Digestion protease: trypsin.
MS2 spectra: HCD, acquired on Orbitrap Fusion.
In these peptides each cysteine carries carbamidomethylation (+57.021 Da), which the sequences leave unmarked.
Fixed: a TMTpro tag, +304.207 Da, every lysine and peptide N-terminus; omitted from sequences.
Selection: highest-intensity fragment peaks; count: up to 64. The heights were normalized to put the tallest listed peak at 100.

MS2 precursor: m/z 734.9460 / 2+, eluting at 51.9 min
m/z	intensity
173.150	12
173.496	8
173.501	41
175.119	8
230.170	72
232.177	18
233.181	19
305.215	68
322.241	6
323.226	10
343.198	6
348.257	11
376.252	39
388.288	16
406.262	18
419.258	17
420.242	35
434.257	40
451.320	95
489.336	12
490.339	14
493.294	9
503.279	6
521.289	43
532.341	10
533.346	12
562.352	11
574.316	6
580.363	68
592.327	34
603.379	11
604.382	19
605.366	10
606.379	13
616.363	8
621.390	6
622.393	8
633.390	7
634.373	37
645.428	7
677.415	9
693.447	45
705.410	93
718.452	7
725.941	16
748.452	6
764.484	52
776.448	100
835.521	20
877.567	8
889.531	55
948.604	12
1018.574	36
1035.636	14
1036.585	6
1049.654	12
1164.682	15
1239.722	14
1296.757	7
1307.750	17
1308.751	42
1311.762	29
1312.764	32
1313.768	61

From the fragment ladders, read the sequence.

The uncharged mass of the precursor at m/z 734.9460 (2+) is 1467.877 Da.

The y series goes from the C-terminus, and its starting value is water plus a proton (19.018):
y1 451.320: +432.302 = K(+304.21)
y2 580.363: +129.043 = E
y3 693.447: +113.084 = L/I
y4 764.484: +71.037 = A
y5 835.521: +71.037 = A
y6 948.604: +113.083 = L/I
y7 1035.636: +87.032 = S
Interval from the last y ion to the full peptide (MH+): 433.25 = E with the terminal +304.21

Take a proton (1.007) as the start and read the b series from the N-terminus:
b1 434.257: +433.250 = E with the terminal +304.21
b2 521.289: +87.032 = S
b3 634.373: +113.084 = L/I
b4 705.410: +71.037 = A
b5 776.448: +71.038 = A
b6 889.531: +113.083 = L/I
b7 1018.574: +129.043 = E
Gap from the last b ion to MH+ - H2O: 432.30 = K(+304.21)

Answer: the peptide is ESLAAIEK, with calculated mass 1467.879 Da. The ladders do not distinguish L from I.

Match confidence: confident, 99%
Identified fragments: whole tag at 305.215, int. SLAA at 343.198, a1 at 406.262, b1 at 434.257, y1 at 451.320, a2 at 493.294, b2-H2O at 503.279, b2 at 521.289, y2-H2O at 562.352, y2 at 580.363, a3 at 606.379, b3-H2O at 616.363, b3 at 634.373, a4 at 677.415, y3 at 693.447, b4 at 705.410, precursor-H2O²⁺ at 725.941, a5 at 748.452, y4 at 764.484, b5 at 776.448, y5 at 835.521, b6 at 889.531, y6 at 948.604, b7 at 1018.574, y7 at 1035.636